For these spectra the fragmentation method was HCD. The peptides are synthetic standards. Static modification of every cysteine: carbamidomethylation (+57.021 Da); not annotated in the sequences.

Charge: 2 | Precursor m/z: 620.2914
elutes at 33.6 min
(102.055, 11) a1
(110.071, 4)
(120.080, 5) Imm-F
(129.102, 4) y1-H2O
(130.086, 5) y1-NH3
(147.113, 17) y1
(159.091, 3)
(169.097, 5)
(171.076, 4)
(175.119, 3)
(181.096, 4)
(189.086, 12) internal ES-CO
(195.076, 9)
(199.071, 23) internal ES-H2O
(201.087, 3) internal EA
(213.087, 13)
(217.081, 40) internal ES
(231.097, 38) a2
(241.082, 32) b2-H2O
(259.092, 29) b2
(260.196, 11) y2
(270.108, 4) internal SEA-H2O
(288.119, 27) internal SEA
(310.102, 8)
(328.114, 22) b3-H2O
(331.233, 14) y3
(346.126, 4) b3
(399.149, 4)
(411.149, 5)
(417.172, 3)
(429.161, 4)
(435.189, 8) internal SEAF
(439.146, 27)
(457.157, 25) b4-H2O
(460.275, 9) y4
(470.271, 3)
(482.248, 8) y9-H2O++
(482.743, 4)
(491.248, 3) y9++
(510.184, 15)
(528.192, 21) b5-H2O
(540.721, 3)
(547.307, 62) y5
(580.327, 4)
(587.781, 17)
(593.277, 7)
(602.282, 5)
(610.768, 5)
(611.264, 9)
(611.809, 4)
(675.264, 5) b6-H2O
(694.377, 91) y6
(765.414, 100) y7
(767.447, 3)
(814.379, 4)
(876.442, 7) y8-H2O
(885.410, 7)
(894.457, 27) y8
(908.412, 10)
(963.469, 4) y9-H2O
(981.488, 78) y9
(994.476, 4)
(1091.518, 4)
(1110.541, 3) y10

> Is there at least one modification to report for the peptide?
The answer is no.

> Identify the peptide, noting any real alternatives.
#1 EESEAFSEALK (secure, 99%)

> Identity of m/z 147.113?
Peak at m/z 147.113, assigned y1: the last residue (K), charge 1+.

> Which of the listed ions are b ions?
b2 and b3.